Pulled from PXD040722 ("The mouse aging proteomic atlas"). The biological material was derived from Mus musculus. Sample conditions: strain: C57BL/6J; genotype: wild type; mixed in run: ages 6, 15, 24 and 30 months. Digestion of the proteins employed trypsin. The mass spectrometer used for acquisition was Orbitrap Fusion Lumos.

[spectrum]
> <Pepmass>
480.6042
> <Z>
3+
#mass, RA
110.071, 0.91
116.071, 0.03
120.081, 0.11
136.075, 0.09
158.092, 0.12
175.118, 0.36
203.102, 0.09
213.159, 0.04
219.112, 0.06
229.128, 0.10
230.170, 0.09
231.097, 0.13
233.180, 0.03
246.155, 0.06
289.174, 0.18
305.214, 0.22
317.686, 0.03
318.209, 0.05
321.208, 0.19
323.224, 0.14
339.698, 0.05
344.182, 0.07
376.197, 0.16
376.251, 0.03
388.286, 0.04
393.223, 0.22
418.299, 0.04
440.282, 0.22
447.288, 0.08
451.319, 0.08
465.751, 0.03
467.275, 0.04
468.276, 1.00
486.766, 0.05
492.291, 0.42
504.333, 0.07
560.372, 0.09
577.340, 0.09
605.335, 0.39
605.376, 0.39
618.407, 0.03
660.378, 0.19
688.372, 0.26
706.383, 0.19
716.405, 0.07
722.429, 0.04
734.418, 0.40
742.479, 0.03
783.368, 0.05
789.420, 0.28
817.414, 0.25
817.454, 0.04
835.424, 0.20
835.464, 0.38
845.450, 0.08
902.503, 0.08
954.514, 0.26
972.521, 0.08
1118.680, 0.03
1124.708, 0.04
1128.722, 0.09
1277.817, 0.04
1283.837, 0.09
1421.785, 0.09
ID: [TMTpro]-YHTEIVFAR [0.99]
Modifications: a TMTpro tag on the N-terminus
Chemical formula: C61[13C]7H103N15[15N]2O17
Precursor mass error: +1.0 ppm
Bonds covered: 8 of 8
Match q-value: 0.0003
Protein's organism: Mus musculus
Neutral mass: 1438.791 Da
Marked peaks: 110.071 is Imm-H | 120.081 is Imm-F | 136.075 is Imm-Y | 158.092 is y1-NH3 | 175.118 is y1 | 203.102 is internal TE-CO | 213.159 is internal IV | 219.112 is internal FA | 229.128 is y2-NH3 | 231.097 is internal TE | 246.155 is y2 | 305.214 is cleaved tag | 344.182 is internal TEI | 376.197 is y3-NH3 | 393.223 is y3 | 440.282 is a1 | 465.751 is b5-H2O^2 | 468.276 is b1 | 486.766 is y8^2 | 492.291 is y4 | 577.340 is a2 | 605.335 is b2 | 605.376 is y5 | 688.372 is b3-H2O | 706.383 is b3 | 716.405 is y6-H2O | 734.418 is y6 | 817.414 is b4-H2O | 817.454 is y7-H2O | 835.424 is b4 | 835.464 is y7 | 954.514 is y8-H2O | 972.521 is y8